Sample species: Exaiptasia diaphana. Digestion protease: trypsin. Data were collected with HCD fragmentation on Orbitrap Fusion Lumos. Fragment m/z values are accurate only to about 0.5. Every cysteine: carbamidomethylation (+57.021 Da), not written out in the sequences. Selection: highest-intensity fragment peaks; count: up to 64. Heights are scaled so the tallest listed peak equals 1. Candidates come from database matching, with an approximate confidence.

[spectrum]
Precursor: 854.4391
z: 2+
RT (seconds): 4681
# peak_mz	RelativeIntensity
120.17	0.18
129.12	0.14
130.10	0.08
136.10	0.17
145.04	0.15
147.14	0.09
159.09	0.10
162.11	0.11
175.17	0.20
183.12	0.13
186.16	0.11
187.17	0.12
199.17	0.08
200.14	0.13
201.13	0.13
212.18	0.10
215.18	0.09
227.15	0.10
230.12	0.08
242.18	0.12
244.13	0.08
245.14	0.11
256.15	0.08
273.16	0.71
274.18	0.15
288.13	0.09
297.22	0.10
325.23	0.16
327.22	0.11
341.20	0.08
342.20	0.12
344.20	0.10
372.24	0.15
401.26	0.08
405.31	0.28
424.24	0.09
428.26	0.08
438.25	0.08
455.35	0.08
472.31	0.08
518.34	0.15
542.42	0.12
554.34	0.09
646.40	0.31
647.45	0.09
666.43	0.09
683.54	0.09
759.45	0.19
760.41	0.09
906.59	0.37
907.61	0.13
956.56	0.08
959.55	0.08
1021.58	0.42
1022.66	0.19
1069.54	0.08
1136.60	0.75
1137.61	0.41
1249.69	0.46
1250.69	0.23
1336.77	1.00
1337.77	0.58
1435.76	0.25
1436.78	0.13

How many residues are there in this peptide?
Peptide length = 15 residues.

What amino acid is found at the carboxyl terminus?
Arginine (R).

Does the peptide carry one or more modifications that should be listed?
No, none to report.

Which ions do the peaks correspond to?
120.17 [immonium F], 145.04 [b2], 175.17 [y1], 245.14 [a3], 256.15 [b3-NH3], 273.16 [b3], 274.18 [y2], 344.20 [a4], 372.24 [b4], 405.31 [y3], 518.34 [y4], 554.34 [b6-H2O], 646.40 [y5], 647.45 [y5+i], 759.45 [y6], 760.41 [y6+i], 906.59 [y7], 907.61 [y7+i], 1021.58 [y8], 1022.66 [y8+i], 1136.60 [y9], 1137.61 [y9+i], 1249.69 [y10], 1250.69 [y10+i], 1336.77 [y11], 1337.77 [y11+i], 1435.76 [y12], 1436.78 [y12+i]

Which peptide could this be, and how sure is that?
SGQVSLDDFIQIMVR
Est. probability: 0.99
Other candidates: n/a

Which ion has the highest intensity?
m/z 1336.77, ion y11, the last 11 residues (SLDDFIQIMVR), charge 1+.